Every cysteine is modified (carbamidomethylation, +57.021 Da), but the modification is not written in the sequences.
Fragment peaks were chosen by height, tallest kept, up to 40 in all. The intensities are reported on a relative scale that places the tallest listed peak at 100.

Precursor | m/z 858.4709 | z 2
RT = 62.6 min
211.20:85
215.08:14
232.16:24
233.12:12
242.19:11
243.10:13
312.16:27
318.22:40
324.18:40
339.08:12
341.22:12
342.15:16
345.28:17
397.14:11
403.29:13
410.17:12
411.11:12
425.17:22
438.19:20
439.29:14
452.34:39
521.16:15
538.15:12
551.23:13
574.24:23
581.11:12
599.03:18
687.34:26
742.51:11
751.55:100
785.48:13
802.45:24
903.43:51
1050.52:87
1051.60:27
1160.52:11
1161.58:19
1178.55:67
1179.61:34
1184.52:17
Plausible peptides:
* DVPLLQFTDITQIGR, 99%
Modified residues: none | Calculated monoisotopic mass: 1714.9254 Da | Precursor error: +1.1 ppm | Bond coverage: 11 of 14 | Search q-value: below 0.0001
Labelled peaks:
211.20:85 = ?
215.08:14 = b2
232.16:24 = y2
233.12:12 = ?
242.19:11 = ?
243.10:13 = ?
312.16:27 = b3
318.22:40 = ?
324.18:40 = ?
339.08:12 = ?
341.22:12 = ?
342.15:16 = ?
345.28:17 = y3
397.14:11 = a4
403.29:13 = ?
410.17:12 = ?
411.11:12 = ?
425.17:22 = b4
438.19:20 = ?
439.29:14 = ?
452.34:39 = y8(2+)
521.16:15 = ?
538.15:12 = b5
551.23:13 = ?
574.24:23 = y5
581.11:12 = ?
599.03:18 = ?
687.34:26 = y6
742.51:11 = y13-H2O(2+)
751.55:100 = y13(2+)
785.48:13 = ?
802.45:24 = y7
903.43:51 = y8
1050.52:87 = y9
1051.60:27 = y9+i
1160.52:11 = y10-H2O
1161.58:19 = y10-NH3
1178.55:67 = y10
1179.61:34 = y10+i
1184.52:17 = ?

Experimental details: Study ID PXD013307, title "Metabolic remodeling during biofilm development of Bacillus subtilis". Organism(s): Bacillus subtilis subsp. subtilis NCIB 3610 = ATCC 6051 = DSM 10. Sample conditions: strain: NCIB 3610; material: pellicle biofilm cells; time: 32 h. Protein cleavage by trypsin. The method of fragmentation was HCD. Expect fragment mass errors of up to 0.5 m/z.